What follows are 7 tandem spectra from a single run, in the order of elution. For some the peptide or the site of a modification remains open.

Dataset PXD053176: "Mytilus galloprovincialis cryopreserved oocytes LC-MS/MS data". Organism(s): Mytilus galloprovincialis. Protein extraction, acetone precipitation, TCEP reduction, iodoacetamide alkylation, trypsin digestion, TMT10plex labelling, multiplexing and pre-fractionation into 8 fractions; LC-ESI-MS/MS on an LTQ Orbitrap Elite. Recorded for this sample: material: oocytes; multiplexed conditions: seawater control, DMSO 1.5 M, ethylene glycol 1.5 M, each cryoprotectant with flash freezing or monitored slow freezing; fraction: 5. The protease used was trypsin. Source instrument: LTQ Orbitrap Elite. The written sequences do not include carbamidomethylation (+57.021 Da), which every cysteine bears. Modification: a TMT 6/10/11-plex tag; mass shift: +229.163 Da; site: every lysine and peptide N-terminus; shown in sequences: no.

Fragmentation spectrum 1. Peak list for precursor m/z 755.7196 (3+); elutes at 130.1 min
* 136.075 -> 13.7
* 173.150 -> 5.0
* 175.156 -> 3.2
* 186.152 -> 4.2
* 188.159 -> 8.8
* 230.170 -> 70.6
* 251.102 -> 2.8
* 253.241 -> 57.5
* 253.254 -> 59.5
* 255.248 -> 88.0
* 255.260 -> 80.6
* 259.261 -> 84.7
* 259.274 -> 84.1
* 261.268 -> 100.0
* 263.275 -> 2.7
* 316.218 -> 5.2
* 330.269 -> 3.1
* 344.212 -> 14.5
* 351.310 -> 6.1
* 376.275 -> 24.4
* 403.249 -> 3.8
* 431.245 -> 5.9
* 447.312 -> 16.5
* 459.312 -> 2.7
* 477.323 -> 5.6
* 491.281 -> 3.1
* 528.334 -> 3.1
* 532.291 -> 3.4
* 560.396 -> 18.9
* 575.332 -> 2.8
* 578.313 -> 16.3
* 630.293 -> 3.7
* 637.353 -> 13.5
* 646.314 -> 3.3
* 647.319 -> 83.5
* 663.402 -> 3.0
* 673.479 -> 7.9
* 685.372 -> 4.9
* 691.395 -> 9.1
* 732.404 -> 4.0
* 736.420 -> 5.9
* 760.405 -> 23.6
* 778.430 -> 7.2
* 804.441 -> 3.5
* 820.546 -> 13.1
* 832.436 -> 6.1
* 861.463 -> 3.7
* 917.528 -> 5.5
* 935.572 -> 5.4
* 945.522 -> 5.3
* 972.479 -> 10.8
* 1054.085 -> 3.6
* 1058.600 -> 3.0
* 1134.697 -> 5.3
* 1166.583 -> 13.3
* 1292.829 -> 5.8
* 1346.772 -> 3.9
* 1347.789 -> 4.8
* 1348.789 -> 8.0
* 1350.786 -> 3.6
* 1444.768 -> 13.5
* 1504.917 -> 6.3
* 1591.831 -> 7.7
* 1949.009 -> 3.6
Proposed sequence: FNSISTATDYAEVCTK [90%]
Molecular formula: C93[13C]8H159N21[15N]2O33S
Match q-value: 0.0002
Annotated peaks: 136.075 is immonium Y; 230.170 is intact tag; 376.275 is y(1); 459.312 is y(2)-H2O; 477.323 is y(2); 491.281 is b(2); 578.313 is b(3); 637.353 is y(3); 663.402 is a(4); 691.395 is b(4); 736.420 is y(4); 778.430 is b(5); 861.463 is b(6)-H2O; 1166.583 is b(9)
Looks chimeric with: NSTDIPDKDFILAK/3 at m/z 755.44, with 431.245 is b(2); 447.312 is y(2); 532.291 is b(3); 560.396 is y(3); 647.319 is b(4); 673.479 is y(4); 760.405 is b(5); 820.546 is y(5); 935.572 is y(6); 972.479 is b(7); 1292.829 is y(7); 1444.768 is b(9); 1504.917 is y(9); 1591.831 is b(10)

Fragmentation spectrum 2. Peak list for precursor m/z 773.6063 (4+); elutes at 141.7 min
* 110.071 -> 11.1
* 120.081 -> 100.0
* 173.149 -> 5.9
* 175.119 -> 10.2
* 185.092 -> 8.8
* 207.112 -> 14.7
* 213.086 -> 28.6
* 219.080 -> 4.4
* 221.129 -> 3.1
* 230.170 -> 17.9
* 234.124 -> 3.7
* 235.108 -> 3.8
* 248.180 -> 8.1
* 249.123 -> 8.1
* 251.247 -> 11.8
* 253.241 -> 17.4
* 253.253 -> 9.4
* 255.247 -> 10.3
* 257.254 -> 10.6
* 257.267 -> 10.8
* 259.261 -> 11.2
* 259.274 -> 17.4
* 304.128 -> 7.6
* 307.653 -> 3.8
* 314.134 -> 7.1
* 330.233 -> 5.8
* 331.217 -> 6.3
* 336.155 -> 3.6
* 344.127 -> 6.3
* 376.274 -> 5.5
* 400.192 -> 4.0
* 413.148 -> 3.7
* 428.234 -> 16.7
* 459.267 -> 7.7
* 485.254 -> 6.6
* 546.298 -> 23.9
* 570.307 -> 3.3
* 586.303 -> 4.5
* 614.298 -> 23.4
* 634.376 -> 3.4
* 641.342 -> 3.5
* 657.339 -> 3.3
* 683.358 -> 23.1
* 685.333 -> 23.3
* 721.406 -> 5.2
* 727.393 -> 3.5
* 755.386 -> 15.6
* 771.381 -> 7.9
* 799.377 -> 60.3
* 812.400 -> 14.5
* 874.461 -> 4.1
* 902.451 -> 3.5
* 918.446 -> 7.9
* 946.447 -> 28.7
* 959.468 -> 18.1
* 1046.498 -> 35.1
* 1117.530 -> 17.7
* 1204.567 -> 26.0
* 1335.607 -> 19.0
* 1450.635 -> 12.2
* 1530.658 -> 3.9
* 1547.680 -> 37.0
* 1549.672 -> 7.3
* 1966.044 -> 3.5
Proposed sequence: M[Oxidation]NGEANFISSFTPDMSASFEHSGNLR [90%]
Molecular formula: C129[13C]4H200N35[15N]O45S2
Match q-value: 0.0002
Annotated peaks: 110.071 is immonium H; 120.081 is immonium F; 175.119 is y(1); 185.092 is PD-CO internal; 207.112 is SF-CO internal; 213.086 is PD internal; 219.080 is MS internal; 221.129 is FT-CO internal; 230.170 is intact tag; 235.108 is SF internal; 249.123 is FT internal; 314.134 is TPD internal; 336.155 is SFT internal; 344.127 is PDM internal; 459.267 is y(4); 546.298 is y(5); 683.358 is y(6); 812.400 is y(7); 959.468 is y(8); 1046.498 is y(9); 1117.530 is y(10); 1204.567 is y(11); 1335.607 is y(12); 1450.635 is y(13); 1530.658 is y(14)-NH3; 1547.680 is y(14)

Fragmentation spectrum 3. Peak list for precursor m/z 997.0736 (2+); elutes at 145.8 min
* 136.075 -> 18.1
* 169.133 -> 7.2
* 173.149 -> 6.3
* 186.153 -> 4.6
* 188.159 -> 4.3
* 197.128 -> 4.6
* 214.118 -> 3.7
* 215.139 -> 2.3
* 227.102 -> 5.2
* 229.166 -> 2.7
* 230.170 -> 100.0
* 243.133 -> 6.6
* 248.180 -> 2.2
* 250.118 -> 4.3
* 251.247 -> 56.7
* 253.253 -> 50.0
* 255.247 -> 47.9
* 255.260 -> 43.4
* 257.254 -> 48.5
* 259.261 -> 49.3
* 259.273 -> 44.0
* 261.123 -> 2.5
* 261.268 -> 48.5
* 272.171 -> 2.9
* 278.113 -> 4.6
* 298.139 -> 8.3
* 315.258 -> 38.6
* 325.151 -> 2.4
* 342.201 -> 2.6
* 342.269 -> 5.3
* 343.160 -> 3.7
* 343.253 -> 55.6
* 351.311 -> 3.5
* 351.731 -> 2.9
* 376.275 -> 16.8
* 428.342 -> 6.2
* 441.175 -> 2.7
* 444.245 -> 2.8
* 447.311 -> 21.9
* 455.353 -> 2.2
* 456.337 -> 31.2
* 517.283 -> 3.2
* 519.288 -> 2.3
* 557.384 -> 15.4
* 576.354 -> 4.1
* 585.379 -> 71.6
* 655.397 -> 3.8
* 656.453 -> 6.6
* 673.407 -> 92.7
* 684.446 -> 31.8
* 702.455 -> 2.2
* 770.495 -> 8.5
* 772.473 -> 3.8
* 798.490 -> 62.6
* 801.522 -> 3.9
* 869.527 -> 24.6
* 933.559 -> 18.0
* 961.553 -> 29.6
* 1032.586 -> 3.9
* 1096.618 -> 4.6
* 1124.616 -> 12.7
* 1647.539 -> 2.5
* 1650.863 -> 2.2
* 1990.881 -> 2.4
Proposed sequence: IIEVNYYPVPEAK [99%]
Molecular formula: C89[13C]8H151N17[15N]2O25
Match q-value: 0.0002
Annotated peaks: 136.075 is immonium Y; 169.133 is PV-CO internal; 197.128 is PV internal; 214.118 is VN internal; 215.139 is IE-CO internal; 227.102 is PE internal; 230.170 is intact tag; 243.133 is IE internal; 250.118 is NY-CO internal; 261.123 is YP internal; 278.113 is NY internal; 298.139 is PEA internal; 315.258 is a(1); 325.151 is EVN-H2O internal; 342.201 is IEV internal; 343.160 is EVN internal; 343.253 is b(1); 376.275 is y(1); 428.342 is a(2); 441.175 is NYY internal; 447.311 is y(2); 456.337 is b(2); 557.384 is a(3); 576.354 is y(3); 585.379 is b(3); 655.397 is y(4)-H2O; 656.453 is a(4); 673.407 is y(4); 684.446 is b(4); 770.495 is a(5); 772.473 is y(5); 798.490 is b(5); 869.527 is y(6); 933.559 is a(6); 961.553 is b(6); 1032.586 is y(7); 1096.618 is a(7); 1124.616 is b(7)

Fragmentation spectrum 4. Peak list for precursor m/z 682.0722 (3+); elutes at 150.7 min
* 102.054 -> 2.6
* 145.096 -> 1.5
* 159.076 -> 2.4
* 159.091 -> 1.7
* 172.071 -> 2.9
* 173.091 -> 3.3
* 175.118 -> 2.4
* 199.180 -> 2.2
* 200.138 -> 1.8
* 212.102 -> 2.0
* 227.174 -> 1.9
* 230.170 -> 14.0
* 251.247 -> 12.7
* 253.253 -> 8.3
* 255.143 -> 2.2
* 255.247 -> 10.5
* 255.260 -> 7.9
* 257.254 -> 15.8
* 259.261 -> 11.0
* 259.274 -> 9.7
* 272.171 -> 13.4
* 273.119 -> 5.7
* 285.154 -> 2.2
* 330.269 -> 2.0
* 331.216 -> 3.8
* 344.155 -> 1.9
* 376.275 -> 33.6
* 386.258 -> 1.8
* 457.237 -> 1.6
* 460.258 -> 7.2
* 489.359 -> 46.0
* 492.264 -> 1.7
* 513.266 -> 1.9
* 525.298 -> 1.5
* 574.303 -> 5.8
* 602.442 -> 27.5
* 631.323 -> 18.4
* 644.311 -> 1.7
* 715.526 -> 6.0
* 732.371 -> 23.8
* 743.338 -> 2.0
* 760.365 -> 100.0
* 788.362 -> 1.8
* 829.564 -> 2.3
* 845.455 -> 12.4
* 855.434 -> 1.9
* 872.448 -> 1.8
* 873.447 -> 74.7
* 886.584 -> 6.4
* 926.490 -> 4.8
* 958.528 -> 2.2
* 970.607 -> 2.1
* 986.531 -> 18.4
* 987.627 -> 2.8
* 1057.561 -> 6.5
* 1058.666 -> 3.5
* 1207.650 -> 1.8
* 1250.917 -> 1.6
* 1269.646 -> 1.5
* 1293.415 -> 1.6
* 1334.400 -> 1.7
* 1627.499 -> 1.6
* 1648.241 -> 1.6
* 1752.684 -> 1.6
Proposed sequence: TENGELIATGNLLLK [99%]
Molecular formula: C85[13C]8H160N20[15N]2O28
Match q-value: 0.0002
Annotated peaks: 102.054 is immonium E; 145.096 is AT-CO internal; 159.076 is TG internal; 172.071 is NG internal; 173.091 is AT internal; 199.180 is LI-CO internal; 227.174 is LI internal; 230.170 is intact tag; 273.119 is TGN internal; 285.154 is GNL internal; 331.216 is b(1); 344.155 is ATGN internal; 376.275 is y(1); 460.258 is b(2); 489.359 is y(2); 574.303 is b(3); 602.442 is y(3); 631.323 is b(4); 715.526 is y(4); 732.371 is a(5); 743.338 is b(5)-NH3; 760.365 is b(5); 829.564 is y(5); 845.455 is a(6); 855.434 is b(6)-H2O; 873.447 is b(6); 886.584 is y(6); 970.607 is y(7)-NH3; 986.531 is b(7); 987.627 is y(7); 1057.561 is b(8); 1058.666 is y(8)

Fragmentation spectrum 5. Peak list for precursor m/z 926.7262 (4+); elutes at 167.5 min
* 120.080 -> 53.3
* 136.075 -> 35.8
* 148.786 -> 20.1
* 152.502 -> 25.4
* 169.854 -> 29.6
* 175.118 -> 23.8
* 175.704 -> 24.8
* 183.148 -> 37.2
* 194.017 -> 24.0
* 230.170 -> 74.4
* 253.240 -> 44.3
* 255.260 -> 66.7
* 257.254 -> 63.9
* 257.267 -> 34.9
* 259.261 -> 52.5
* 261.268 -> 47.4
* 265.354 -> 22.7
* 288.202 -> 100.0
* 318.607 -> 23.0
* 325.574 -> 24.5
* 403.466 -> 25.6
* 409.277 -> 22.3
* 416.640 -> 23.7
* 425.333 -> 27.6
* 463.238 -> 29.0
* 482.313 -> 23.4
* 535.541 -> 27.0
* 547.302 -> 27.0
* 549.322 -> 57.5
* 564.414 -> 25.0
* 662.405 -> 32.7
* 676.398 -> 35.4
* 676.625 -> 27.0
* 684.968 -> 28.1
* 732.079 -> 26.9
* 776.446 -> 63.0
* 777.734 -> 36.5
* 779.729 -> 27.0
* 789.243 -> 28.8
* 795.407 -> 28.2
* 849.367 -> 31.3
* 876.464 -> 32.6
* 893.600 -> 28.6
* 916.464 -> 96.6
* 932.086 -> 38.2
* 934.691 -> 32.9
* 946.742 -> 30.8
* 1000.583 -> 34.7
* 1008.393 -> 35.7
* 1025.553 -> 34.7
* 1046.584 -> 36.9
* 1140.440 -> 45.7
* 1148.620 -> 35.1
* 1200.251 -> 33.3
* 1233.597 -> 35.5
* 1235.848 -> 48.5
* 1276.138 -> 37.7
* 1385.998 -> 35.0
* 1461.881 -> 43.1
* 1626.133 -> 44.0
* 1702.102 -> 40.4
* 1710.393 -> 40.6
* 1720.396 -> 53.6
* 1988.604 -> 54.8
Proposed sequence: ATFINPQEKPTDTFYNEFSVPLSDTDIR [60%]
Annotated peaks: 120.080 is immonium F; 136.075 is immonium Y; 175.118 is y(1); 230.170 is intact tag; 288.202 is y(2); 549.322 is b(3); 662.405 is b(4); 776.446 is b(5); 916.464 is y(8)

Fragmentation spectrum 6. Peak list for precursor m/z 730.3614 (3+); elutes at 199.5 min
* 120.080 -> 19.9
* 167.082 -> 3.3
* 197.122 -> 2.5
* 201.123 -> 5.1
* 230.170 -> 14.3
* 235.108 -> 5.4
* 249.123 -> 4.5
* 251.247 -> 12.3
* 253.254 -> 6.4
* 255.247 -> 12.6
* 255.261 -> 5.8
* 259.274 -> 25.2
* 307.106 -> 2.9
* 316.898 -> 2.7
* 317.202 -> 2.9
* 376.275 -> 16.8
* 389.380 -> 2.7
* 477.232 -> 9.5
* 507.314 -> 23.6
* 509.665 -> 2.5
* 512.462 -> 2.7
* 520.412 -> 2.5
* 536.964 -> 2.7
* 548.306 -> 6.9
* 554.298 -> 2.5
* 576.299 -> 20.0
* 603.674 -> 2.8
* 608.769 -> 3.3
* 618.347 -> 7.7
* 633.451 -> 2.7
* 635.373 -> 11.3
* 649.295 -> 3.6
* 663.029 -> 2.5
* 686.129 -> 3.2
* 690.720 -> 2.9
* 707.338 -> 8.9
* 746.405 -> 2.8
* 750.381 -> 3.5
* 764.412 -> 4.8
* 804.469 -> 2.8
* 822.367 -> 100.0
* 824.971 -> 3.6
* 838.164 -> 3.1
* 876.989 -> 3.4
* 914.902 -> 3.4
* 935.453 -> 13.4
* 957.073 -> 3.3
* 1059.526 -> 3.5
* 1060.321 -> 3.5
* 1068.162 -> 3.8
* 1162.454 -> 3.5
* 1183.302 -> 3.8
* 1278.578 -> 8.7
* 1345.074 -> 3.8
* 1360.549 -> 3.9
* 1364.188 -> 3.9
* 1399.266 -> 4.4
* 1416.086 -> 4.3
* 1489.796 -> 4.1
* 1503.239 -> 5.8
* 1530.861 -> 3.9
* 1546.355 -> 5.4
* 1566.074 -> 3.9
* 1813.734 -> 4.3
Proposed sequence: SCVMDILDDFEQMK [99%]
Molecular formula: C88[13C]8H155N19[15N]2O30S3
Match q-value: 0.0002
Annotated peaks: 120.080 is immonium F; 230.170 is intact tag; 317.202 is b(1); 376.275 is y(1); 477.232 is b(2); 507.314 is y(2); 548.306 is a(3); 576.299 is b(3); 618.347 is y(3)-NH3; 635.373 is y(3); 707.338 is b(4); 746.405 is y(4)-H2O; 764.412 is y(4); 822.367 is b(5); 935.453 is b(6); 1278.578 is b(9)

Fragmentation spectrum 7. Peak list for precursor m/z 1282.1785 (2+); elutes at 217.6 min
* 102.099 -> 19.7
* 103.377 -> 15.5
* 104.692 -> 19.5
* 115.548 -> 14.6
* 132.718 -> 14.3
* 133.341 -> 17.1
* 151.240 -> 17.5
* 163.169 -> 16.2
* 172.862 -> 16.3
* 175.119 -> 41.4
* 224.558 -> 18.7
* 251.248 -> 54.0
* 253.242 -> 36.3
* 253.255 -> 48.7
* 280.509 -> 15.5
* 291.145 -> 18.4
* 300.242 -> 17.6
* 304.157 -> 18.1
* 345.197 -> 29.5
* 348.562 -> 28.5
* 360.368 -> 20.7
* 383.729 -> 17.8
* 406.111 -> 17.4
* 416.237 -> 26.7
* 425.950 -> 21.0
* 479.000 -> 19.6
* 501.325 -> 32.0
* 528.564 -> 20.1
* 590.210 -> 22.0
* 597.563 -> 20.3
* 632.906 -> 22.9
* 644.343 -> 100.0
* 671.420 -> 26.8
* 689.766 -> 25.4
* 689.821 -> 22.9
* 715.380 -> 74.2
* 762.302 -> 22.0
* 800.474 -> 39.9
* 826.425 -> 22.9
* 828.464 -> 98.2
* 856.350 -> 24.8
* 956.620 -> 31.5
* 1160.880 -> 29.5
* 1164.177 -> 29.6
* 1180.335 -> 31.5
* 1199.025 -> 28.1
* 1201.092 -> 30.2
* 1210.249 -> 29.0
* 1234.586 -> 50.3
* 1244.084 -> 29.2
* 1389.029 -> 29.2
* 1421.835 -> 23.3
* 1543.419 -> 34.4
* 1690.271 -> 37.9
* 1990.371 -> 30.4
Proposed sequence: DALDALFQLIPTSETIQSTDR [90%]
Molecular formula: C109[13C]4H184N27[15N]O39
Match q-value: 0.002
Annotated peaks: 175.119 is y(1); 345.197 is b(1); 416.237 is b(2); 501.325 is a(3); 644.343 is b(4); 715.380 is b(5); 800.474 is a(6); 828.464 is b(6); 1234.586 is y(11)